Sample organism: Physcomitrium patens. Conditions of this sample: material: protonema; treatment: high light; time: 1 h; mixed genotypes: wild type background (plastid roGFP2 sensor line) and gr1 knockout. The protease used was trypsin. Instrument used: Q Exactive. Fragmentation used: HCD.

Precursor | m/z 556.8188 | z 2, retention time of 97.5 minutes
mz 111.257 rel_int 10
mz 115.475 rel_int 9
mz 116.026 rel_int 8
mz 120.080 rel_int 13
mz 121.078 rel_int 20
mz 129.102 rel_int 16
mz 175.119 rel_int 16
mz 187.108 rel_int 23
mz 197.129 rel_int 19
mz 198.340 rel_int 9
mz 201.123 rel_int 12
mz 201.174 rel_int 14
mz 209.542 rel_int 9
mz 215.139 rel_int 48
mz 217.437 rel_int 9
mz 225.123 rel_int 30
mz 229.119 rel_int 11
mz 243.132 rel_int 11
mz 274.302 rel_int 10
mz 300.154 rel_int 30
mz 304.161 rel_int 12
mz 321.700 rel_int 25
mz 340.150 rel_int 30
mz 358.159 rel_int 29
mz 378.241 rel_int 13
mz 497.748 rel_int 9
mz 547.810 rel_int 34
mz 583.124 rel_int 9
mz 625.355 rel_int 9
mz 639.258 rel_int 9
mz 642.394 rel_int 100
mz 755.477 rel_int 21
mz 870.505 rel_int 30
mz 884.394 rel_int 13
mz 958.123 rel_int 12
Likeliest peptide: ELDLPLKER
Confidence: 0.99
Alternative assignments: n/a
Mods: none; Calculated monoisotopic mass: 1111.6237 Da; Share of listed intensity explained: 62%; Cleavages seen: 5 of 8; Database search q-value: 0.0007; Protein: Uncharacterized protein (LOC112290888, A9T876); Species: Physcomitrium patens; Precursor neutral mass: 1111.623 Da; Order not fixed by the main ion series: E1-L2, P5-K7
Fragment matches:
mz 111.257 rel_int 10 ann ?
mz 115.475 rel_int 9 ann ?
mz 116.026 rel_int 8 ann ?
mz 120.080 rel_int 13 ann ?
mz 121.078 rel_int 20 ann ?
mz 129.102 rel_int 16 ann ?
mz 175.119 rel_int 16 ann y1+
mz 187.108 rel_int 23 ann ?
mz 197.129 rel_int 19 ann ?
mz 198.340 rel_int 9 ann ?
mz 201.123 rel_int 12 ann internal LD-CO
mz 201.174 rel_int 14 ann ?
mz 209.542 rel_int 9 ann ?
mz 215.139 rel_int 48 ann a2+
mz 217.437 rel_int 9 ann ?
mz 225.123 rel_int 30 ann b2-H2O+
mz 229.119 rel_int 11 ann internal LD
mz 243.132 rel_int 11 ann b2+
mz 274.302 rel_int 10 ann ?
mz 300.154 rel_int 30 ann ?
mz 304.161 rel_int 12 ann y2+
mz 321.700 rel_int 25 ann y5++
mz 340.150 rel_int 30 ann b3-H2O+
mz 358.159 rel_int 29 ann b3+
mz 378.241 rel_int 13 ann y6++
mz 497.748 rel_int 9 ann ?
mz 547.810 rel_int 34 ann parent-H2O++
mz 583.124 rel_int 9 ann ?
mz 625.355 rel_int 9 ann ?
mz 639.258 rel_int 9 ann ?
mz 642.394 rel_int 100 ann y5+
mz 755.477 rel_int 21 ann y6+
mz 870.505 rel_int 30 ann y7+
mz 884.394 rel_int 13 ann ?
mz 958.123 rel_int 12 ann ?